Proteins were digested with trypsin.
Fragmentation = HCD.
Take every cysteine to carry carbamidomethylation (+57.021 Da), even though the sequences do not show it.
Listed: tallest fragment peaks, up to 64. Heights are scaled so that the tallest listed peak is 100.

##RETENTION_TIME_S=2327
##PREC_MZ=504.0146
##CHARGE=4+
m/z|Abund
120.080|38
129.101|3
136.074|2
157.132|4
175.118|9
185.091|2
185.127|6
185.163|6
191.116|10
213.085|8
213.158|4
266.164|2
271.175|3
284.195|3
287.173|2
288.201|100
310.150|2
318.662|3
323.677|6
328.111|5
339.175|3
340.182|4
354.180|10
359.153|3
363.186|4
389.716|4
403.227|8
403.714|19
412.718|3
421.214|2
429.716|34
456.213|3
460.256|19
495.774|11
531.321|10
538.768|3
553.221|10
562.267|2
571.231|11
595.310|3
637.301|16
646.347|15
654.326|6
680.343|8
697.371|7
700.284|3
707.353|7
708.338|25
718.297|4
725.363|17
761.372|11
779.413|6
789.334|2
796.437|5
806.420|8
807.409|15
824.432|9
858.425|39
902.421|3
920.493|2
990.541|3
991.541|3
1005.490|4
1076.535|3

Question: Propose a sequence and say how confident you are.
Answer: QARPGSGAVLAFPDDKDLR
Reliability: high, 99%

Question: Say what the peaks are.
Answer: y(1) = 175.118, y(2) = 288.201, y(3) = 403.227, y(4) = 531.321, y(4)++ = 266.164, y(5) = 646.347, y(5)++ = 323.677, y(6) = 761.372, y(7) = 858.425, y(7)++ = 429.716, y(8) = 1005.490, y(9) = 1076.535, y(9)++ = 538.768, y(10)++ = 595.310, b(7) = 654.326, b(8) = 725.363, b(8)++ = 363.186, b(9) = 824.432, b(9)++ = 412.718, y(2)-NH3 = 271.175, b(3)-NH3 = 339.175, b(7)-NH3 = 637.301, b(7)-H2O++ = 318.662, b(8)-H2O = 707.353, b(8)-NH3 = 708.338, b(8)-H2O++ = 354.180, b(9)-H2O = 806.420, b(9)-NH3 = 807.409, b(9)-H2O++ = 403.714, b(10)-NH3 = 920.493, b(10)-H2O++ = 460.256, b(11)-H2O = 990.541, b(11)-H2O++ = 495.774, a(8) = 697.371, a(9) = 796.437, int. LA-CO = 157.132, int. PD-CO = 185.091, int. LA = 185.127, int. VL-CO = 185.163, int. PD = 213.085, int. VL = 213.158, int. AVL = 284.195, int. PDD = 328.111, int. DDK = 359.153, int. PDDKD = 571.231, imm(F) = 120.080

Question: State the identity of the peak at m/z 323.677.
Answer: What appears at m/z 323.677 is y(5)++, namely the last 5 residues (DKDLR), charge 2+.

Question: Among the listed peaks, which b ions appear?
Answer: b7, b8 and b9.

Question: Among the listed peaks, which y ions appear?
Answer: y1, y2, y3, y4, y5, y6, y7, y8, y9 and y10.

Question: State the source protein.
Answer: Kinesin-like protein KIF25 (KIF25, Q9UIL4), residues 13 to 31.